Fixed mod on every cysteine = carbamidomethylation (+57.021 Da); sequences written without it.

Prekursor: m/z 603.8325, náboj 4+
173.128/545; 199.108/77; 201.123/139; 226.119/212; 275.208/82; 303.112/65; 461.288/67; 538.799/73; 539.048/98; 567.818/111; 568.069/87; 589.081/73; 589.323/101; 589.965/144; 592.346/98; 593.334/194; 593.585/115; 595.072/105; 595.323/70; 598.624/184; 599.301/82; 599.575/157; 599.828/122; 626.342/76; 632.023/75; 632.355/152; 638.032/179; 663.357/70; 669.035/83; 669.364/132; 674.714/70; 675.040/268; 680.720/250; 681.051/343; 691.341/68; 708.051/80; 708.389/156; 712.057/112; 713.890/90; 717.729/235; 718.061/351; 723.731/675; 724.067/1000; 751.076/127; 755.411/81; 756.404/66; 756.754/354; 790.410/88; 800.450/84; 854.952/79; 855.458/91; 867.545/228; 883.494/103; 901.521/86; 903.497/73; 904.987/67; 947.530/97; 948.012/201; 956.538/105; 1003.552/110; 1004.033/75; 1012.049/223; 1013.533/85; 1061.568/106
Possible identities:
* [Carbamyl]-TVEQHLRLSFGTVFRHWKK 90%
Mods: carbamylation on the N-terminus; Elemental formula: C111H170N34O27; Calculated monoisotopic mass: 2411.2975 Da; Precursor mass error: +1.4 ppm; Share of listed intensity explained: 43%; Bond coverage: 8 of 18; Source protein: Zinc finger MYM-type protein 2 (ZMYM2, Q9UBW7); Location: 1231-1249; Neutral mass: 2411.301 Da; Order taken from the database: L6-V13, F14-H16
Identified fragments:
226.119  b2-H2O
275.208  y2
461.288  y3
567.818  y18++++
568.069  y18++++ isotope
592.346  y14+++
599.575  prec-NH3++++
599.828  prec-NH3++++ isotope
638.032  y15+++
680.720  y16+++
681.051  y16+++ isotope
723.731  y17+++
724.067  y17+++ isotope
756.404  b13++
756.754  y18+++
901.521  y6
947.530  y15-H2O++
956.538  y15++
1012.049  y16-NH3++

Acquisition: Organism of origin: Homo sapiens. The sample: strain: U2OS; treatment: hydroxyurea; time: 24 h; extract: His10-SUMO-2 conjugate purification (denaturing). Proteins were subjected to digestion with trypsin. Fragmentation by HCD.